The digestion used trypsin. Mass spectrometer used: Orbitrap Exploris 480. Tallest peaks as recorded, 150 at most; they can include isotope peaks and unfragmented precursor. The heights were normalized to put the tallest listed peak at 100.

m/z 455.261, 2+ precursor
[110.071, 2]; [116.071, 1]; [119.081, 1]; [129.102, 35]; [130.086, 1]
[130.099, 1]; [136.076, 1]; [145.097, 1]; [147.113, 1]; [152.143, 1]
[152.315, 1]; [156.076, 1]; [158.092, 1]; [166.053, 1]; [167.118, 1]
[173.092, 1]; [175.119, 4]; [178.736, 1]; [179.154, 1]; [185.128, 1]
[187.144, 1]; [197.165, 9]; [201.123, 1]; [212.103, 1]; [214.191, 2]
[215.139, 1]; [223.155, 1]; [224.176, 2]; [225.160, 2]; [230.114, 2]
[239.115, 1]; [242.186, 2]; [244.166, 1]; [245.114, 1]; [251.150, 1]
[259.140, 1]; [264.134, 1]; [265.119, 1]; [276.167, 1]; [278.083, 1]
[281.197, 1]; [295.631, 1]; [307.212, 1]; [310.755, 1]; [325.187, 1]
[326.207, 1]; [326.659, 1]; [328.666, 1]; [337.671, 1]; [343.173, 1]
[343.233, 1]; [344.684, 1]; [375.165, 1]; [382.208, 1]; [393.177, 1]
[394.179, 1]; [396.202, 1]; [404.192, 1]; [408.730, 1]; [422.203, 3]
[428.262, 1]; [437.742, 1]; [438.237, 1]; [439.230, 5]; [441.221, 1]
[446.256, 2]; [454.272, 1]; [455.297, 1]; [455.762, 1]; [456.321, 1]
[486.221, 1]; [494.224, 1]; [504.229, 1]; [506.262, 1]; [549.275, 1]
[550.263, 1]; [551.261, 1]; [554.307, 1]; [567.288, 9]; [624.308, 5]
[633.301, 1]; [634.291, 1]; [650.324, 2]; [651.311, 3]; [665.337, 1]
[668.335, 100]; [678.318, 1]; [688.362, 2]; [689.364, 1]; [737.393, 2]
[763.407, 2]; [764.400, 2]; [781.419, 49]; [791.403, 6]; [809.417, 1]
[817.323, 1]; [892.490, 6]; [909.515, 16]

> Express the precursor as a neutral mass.
Mass (neutral) 908.507 Da, computed as (m/z − 1.00728) × 2.

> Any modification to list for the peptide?
Nope.

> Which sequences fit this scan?
KITQYTR
Est. probability: 99%

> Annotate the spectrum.
Imm-Y (136.076), y1-NH3 (158.092), y1 (175.119), int(IT-CO) (187.144), int(TQ-H2O) (212.103), a2 (214.191), int(IT) (215.139), b2-H2O (224.176), b2-NH3 (225.160), int(TQ) (230.114), b2 (242.186), y2-NH3 (259.140), int(YT) (265.119), y2 (276.167), b3-NH3 (326.207), b3 (343.233), int(TQY-H2O) (375.165), y6-H2O++ (382.208), int(TQY) (393.177), int(TQY) 13C (394.179), y3-NH3 (422.203), y3 (439.230), parent-H2O++ (446.256), int(TQYT) (494.224), int(ITQY) (506.262), y4-H2O (549.275), y4-NH3 (550.263), y4-NH3 13C (551.261), y4 (567.288), y5-H2O (650.324), y5-NH3 (651.311), y5 (668.335), y6-H2O (763.407), y6-NH3 (764.400), y6 (781.419), parent (909.515)

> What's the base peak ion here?
The annotation at m/z 668.335 is y5, which stands for the last 5 residues (TQYTR), charge 1+.

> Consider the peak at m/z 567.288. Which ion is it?
That's y4 at m/z 567.288, in other words the last 4 residues (QYTR), charge 1+.

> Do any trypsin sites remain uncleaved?
The peptide has 1, after K1.